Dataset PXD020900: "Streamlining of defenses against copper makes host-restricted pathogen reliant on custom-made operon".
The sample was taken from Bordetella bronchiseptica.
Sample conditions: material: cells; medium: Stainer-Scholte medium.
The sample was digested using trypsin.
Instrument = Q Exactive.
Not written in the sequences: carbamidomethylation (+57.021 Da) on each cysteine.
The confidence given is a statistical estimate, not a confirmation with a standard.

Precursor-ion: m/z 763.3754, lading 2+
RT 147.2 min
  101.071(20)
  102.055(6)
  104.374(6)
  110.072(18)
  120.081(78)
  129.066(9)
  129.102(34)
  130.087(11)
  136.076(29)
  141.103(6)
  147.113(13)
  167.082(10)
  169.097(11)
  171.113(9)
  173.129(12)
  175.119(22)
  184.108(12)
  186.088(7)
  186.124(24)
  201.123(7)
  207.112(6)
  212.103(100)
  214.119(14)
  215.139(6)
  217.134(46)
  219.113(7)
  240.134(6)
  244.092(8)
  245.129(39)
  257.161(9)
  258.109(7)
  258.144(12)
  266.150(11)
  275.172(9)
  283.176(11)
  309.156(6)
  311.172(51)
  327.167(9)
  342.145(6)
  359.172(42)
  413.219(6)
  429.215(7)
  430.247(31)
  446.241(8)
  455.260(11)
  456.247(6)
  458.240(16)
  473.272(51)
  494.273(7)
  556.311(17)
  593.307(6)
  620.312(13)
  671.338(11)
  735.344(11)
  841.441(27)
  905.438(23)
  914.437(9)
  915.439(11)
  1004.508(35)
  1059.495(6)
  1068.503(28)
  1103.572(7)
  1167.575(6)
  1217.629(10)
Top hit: FPNVYGIDM(+15.99)PTQK
Confidence: firm, 99%
PTMs: oxidation on M9
Molecular formula: C69H104N16O21S
Calculated mass: 1524.7283 Da
Matched intensity: 77%
Bonds covered: 8 of 12
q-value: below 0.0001
From protein: Amidophosphoribosyltransferase (purF, A0ABR4RI67)
Taxon: Bordetella bronchiseptica
Order not fixed by the main ion series: F1-P2, G6-D8, P10-T11
Fragment assignments: 147.113 (y1), 275.172 (y2), 473.272 (y4), 620.312 (y5), 905.438 (y8), 1068.503 (y9), 1167.575 (y10), 245.129 (b2), 359.172 (b3), 458.240 (b4), 129.102 (y1-H2O), 130.087 (y1-NH3), 257.161 (y2-H2O), 258.144 (y2-NH3), 455.260 (y4-H2O), 456.247 (y4-NH3), 556.311 (y5-CH4SO), 671.338 (y6-CH4SO), 841.441 (y8-CH4SO), 1004.508 (y9-CH4SO), 1103.572 (y10-CH4SO), 342.145 (b3-NH3), 217.134 (a2), 430.247 (a4), 171.113 (internal GI), 184.108 (internal PN-CO), 186.124 (internal NV-CO), 212.103 (internal PN), 214.119 (internal NV), 309.156 (internal PTQ-H2O), 311.172 (internal PNV), 327.167 (internal PTQ), 101.071 (imm Q), 120.081 (imm F), 136.076 (imm Y)